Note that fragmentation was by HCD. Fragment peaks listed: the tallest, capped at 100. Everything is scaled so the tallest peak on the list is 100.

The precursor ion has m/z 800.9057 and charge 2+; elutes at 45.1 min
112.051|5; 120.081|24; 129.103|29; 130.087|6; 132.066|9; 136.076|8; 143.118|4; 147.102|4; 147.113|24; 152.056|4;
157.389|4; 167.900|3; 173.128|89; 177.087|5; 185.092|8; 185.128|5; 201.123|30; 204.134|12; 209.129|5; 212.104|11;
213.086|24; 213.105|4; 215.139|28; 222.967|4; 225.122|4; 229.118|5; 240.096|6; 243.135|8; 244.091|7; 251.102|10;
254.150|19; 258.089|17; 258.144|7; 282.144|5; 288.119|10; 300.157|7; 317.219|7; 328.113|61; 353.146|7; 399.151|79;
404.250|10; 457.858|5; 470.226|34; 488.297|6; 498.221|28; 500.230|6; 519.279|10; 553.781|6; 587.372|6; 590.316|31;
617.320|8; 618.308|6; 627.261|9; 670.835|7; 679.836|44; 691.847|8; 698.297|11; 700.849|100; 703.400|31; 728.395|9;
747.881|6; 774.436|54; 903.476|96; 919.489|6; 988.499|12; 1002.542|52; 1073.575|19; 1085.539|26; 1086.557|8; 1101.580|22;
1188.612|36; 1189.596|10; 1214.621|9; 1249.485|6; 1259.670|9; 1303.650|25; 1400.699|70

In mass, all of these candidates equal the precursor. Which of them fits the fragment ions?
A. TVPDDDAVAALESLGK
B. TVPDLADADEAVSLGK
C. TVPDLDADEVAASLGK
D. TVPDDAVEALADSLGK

TVPDDAVEALADSLGK, candidate D. Ion types: b and y; matched: 10 for A, 10 for B, 10 for C and 16 for D.

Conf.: 99%
Fragment ions: 147.113 (y_1), 204.134 (y_2), 317.219 (y_3), 404.250 (y_4), 519.279 (y_5), 590.316 (y_6), 703.400 (y_7), 774.436 (y_8), 903.476 (y_9), 1002.542 (y_10), 1073.575 (y_11), 1188.612 (y_12), 1303.650 (y_13), 1400.699 (y_14), 700.849 (y_14^2+), 201.123 (b_2), 129.103 (y_1-H2O), 130.087 (y_1-NH3), 691.847 (y_14-H2O^2+), 173.128 (a_2), 185.092 (internal PD-CO), 185.128 (internal AL), 213.086 (internal PD), 229.118 (internal VE), 258.144 (internal SLG), 282.144 (internal AVE-H2O), 300.157 (internal AVE), 328.113 (internal PDD), 399.151 (internal PDDA), 498.221 (internal PDDAV), 627.261 (internal PDDAVE)